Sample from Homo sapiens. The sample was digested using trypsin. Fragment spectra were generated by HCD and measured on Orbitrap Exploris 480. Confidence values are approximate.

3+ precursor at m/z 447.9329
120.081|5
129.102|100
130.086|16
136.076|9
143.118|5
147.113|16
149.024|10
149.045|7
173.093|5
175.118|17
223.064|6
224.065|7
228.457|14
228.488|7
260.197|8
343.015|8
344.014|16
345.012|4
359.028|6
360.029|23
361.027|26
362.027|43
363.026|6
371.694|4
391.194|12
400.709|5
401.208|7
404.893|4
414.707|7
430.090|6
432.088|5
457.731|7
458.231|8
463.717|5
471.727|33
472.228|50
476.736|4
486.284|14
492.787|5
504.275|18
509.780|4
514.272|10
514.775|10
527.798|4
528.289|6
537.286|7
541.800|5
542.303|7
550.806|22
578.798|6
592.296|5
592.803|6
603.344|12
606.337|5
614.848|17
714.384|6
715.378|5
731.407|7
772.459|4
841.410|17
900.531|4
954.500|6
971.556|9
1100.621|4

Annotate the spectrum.
129.102 → y1-H2O
550.806 → y9(2+)
614.848 → y10(2+)
130.086 → y1-NH3
147.113 → y1
486.284 → y8(2+)
971.556 → y8
260.197 → y2
542.303 → y9-NH3(2+)
541.800 → b9(2+)
606.337 → y10-NH3(2+)
772.459 → y6
1100.621 → y9
900.531 → y7

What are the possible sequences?
LKEAQLRNELK (prob. 0.99)
Probable second peptide in the scan: RRANENSNIQVLSER (4+, m/z 447.24): y1 175.118, y3 391.194, y4 504.275, y5 603.344, y6 731.407